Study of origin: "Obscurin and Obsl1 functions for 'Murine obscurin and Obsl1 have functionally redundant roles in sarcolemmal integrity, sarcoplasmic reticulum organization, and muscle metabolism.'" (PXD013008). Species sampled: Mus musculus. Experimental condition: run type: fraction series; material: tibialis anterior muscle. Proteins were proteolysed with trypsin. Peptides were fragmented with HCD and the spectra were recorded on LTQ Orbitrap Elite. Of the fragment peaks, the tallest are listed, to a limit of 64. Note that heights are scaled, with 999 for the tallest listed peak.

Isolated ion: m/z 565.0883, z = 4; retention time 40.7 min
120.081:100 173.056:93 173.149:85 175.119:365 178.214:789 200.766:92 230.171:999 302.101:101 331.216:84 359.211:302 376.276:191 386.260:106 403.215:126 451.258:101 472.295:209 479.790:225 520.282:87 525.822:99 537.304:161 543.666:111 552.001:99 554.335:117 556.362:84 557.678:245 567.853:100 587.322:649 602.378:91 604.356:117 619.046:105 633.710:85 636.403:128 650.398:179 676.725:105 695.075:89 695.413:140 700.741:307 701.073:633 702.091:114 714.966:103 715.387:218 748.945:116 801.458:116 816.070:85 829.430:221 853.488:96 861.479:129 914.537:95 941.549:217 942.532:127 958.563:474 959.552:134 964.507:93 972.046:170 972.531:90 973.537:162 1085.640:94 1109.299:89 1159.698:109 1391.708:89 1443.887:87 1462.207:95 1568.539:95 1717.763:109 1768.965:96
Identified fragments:
175.119 y1+
403.215 y3+
958.563 y6+
479.790 y6++
714.966 y8++
557.678 y10+++
633.710 y12+++
359.211 b1+
472.295 b2+
587.322 b3+
715.387 b4+
829.430 b5+
650.398 b7++
619.046 b10+++
695.075 b12+++
941.549 y6-NH3+
331.216 a1+
230.171 tag ion
695.413 b12+++ isotope
Potential peptides: {"[+229.1629]-ELDQNLK[+229.1629]PTK[+229.1629]PMR": 0.99}
Chemical formula: C91[13C]12H176N23[15N]3O27S
Monoisotopic mass: 2256.3233 Da
Mass error: +0.4 ppm
Share of listed intensity explained: 44%
Bonds covered: 8 of 12
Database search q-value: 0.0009
Protein match: Phosphoglycerate mutase 2 (Pgam2, O70250)
Residues: 219-231
Species: Mus musculus
Observed mass: 2256.324 Da
Cleavage: one end was not made by the enzyme